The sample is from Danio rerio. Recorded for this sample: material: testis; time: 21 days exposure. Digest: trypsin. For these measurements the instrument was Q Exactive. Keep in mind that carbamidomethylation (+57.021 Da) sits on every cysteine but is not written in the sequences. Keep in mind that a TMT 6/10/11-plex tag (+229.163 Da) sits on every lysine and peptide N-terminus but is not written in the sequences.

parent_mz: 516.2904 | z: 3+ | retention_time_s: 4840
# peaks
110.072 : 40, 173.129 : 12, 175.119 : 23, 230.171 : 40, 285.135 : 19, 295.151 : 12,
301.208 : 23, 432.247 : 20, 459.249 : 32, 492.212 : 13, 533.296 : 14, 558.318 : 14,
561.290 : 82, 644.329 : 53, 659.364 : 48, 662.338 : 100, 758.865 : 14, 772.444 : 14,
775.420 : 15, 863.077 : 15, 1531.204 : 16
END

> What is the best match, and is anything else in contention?
AMETLITVFHR, 0.99

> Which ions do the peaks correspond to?
immonium H 110.07
y1 175.12
cleaved tag 230.17
int(FH) 285.14
y2-NH3 295.15
b1 301.21
b2 432.25
y3 459.25
a3 533.30
y4 558.32
b3 561.29
b4-H2O 644.33
y5 659.36
b4 662.34
y6 772.44
b5 775.42

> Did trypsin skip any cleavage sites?
No missed sites.

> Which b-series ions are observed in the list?
b1, b2, b3, b4 and b5.

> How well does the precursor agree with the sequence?
The calculated m/z comes out at 516.2920, for an error of -3.0 ppm.